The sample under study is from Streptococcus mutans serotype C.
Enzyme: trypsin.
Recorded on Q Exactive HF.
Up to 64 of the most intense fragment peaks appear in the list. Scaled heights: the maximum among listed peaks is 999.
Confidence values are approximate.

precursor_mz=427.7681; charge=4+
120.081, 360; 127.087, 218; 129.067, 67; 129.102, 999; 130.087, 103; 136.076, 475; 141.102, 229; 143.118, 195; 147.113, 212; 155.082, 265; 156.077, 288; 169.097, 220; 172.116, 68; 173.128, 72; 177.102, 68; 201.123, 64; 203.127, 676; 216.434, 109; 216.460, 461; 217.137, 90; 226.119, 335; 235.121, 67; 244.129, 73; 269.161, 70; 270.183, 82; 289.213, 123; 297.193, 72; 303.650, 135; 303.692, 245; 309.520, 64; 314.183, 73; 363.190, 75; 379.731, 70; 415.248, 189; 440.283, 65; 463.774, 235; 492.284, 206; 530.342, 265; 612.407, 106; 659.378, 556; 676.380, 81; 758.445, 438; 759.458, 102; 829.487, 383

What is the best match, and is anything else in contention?
VKIVATLGPAVEIRGGK
Confidence: 99%
Runners-up: -

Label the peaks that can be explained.
mz,ion
129.102,y_1-H2O
130.087,y_1-NH3
147.113,y_1
226.119,internal-GPA
244.129,y_3-NH3
309.520,y_9+++
379.731,y_7++
415.248,y_8++
440.283,b_9++
463.774,y_9++
492.284,y_10++
530.342,y_5
612.407,b_6
659.378,y_6
758.445,y_7
829.487,y_8

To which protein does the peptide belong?
Pyruvate kinase (pyk, A0AAX1K3G1), residues 5 to 21.